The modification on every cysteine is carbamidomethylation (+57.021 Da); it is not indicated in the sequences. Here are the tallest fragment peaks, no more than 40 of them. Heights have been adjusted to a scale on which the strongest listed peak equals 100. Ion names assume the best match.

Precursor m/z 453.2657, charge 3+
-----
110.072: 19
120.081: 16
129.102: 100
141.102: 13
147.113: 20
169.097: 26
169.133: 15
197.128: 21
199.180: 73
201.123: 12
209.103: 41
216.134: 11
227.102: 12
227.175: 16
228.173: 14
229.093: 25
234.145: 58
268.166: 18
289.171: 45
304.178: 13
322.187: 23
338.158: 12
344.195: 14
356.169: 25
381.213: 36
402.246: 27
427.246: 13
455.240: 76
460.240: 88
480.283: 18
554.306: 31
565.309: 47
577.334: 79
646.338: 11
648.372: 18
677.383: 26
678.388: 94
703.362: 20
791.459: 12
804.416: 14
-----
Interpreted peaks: y1 147.113, y2 234.145, y3 381.213, y4 480.283, y5 577.334, y5^2+ 289.171, y6 648.372, b2 228.173, y1-H2O 129.102, y2-H2O 216.134, internal PAV 268.166, internal PVF 344.195, Imm-F 120.081
Rank 1: VKPAVTNAPVFSK
Est. probability: 99%
Modified residues: none
Calculated mass: 1356.7765 Da
Backbone bonds with an ion: 7 of 12
Precursor neutral mass: 1356.775 Da

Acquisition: Sampled organism(s): Psylliodes chrysocephalus. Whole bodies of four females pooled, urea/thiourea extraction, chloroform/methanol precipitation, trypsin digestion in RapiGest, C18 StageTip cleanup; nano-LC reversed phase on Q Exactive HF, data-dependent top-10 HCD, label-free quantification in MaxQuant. The peptides come from proteins digested with trypsin. The peptide ions were fragmented by HCD.